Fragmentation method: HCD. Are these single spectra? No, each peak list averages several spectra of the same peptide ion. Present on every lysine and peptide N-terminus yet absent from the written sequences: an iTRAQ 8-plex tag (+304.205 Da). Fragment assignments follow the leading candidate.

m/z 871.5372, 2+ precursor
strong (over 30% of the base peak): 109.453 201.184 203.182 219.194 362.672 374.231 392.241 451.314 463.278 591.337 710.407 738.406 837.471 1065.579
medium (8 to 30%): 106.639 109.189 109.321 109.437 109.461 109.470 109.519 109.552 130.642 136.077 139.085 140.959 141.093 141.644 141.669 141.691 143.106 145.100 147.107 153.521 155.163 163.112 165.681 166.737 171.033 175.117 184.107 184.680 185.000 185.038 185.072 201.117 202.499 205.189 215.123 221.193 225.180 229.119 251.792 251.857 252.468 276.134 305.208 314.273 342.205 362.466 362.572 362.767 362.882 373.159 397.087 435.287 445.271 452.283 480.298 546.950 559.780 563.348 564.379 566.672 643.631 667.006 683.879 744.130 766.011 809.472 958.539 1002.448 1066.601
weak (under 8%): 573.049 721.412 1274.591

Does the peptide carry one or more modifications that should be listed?
No modification to report.

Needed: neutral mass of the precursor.
Neutral mass: 1741.060 Da; formula: (m/z − 1.00728) × 2.

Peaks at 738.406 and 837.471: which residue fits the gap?
The distance between the peaks is 99.065, which fits the residue mass of valine (V), 99.068.

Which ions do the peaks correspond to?
451.314 (y1), 392.241 (b1), 463.278 (b2), 591.337 (b3), 738.406 (b4), 837.471 (b5), 1065.579 (b7), 445.271 (b2-H2O), 435.287 (a2), 710.407 (a4), 809.472 (a5), 342.205 (internal LDL), 305.208 (cleaved tag)

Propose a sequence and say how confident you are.
- SAQFVLDLLK [0.99]